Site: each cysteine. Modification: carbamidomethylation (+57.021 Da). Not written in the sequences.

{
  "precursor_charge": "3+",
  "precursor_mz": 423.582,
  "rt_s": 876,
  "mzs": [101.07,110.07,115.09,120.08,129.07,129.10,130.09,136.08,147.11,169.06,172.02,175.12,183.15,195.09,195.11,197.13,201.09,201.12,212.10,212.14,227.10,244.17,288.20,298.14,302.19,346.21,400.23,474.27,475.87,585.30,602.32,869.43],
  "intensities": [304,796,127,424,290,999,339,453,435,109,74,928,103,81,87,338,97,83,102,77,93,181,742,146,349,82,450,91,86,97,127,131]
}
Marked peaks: y1+ 175.12; y2+ 288.20; y4+ 474.27; y5+ 602.32; b2++ 129.10; y5-NH3+ 585.30; int(PEA) 298.14; imm(Q) 101.07
Rank 1: KKPEALQADIR (prob. 99%)
Formula: C55H97N17O17; Explained intensity: 39%; Backbone bonds with an ion: 5 of 10; Source protein: Metacaspase III c (MCA-IIIc, B7G6D3); Residues: 15-25; Species: Phaeodactylum tricornutum; Observed mass: 1267.724 Da; Stretches of unproven order: P3-L6, A8-D9

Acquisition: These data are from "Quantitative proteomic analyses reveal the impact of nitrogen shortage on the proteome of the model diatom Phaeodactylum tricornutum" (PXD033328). Sample origin: Phaeodactylum tricornutum. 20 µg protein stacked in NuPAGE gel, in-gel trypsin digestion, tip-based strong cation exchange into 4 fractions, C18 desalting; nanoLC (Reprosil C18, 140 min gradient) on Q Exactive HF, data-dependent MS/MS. The sample: strain: Pt1 CCMP2561; material: cells; time: 7 days. Enzymatic digestion was performed using trypsin. Tandem mass spectra were obtained on Q Exactive HF by means of HCD fragmentation.